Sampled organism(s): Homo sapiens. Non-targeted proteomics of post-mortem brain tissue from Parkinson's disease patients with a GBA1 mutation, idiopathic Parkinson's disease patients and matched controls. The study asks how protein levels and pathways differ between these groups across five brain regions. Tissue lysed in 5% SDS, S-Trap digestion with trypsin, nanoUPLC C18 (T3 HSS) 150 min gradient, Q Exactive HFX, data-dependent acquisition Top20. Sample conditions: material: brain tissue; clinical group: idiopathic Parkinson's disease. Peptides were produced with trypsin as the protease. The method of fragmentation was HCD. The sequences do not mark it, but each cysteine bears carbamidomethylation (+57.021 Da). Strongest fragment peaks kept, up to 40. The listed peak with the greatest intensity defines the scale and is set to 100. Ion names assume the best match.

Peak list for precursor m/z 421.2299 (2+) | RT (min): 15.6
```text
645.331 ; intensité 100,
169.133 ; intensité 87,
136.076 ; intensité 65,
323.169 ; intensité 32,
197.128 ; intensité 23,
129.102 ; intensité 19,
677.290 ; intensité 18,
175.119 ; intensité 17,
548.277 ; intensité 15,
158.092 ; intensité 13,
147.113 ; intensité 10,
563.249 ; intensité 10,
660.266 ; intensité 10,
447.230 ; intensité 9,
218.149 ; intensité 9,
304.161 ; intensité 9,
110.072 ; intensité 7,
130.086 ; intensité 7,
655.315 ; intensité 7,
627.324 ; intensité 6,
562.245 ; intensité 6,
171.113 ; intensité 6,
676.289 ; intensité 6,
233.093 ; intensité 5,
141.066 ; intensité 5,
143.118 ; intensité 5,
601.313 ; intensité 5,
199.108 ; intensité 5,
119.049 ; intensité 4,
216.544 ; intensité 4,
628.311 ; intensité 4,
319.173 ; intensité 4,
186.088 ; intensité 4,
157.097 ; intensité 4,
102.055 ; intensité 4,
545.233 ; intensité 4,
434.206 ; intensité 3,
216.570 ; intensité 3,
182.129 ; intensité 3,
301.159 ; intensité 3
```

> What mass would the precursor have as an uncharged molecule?
Applying (m/z − 1.00728) × 2 yields 840.445 Da.

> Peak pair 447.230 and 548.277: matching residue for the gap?
Gap: 101.047 | Match: threonine (T) | Residue mass: 101.048

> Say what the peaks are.
175.119 [y1 +R] | 319.173 [y3 +GS] | 447.230 [y4 +Q] | 548.277 [y5 +T] | 645.331 [y6 +P] | 323.169 [y6++] | 197.128 [b2 +PV] | 158.092 [y1-NH3] | 301.159 [y3-H2O] | 627.324 [y6-H2O] | 628.311 [y6-NH3] | 169.133 [a2] | 171.113 [internal PT-CO] | 186.088 [internal QG] | 199.108 [internal PT]

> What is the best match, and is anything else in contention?
PVPTQGSR (prob. 99%)

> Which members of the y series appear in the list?
y1, y3, y4, y5 and y6.

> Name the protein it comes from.
2',3'-cyclic-nucleotide 3'-phosphodiesterase (CNP, P09543), residues 403 to 410.

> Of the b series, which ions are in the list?
b2.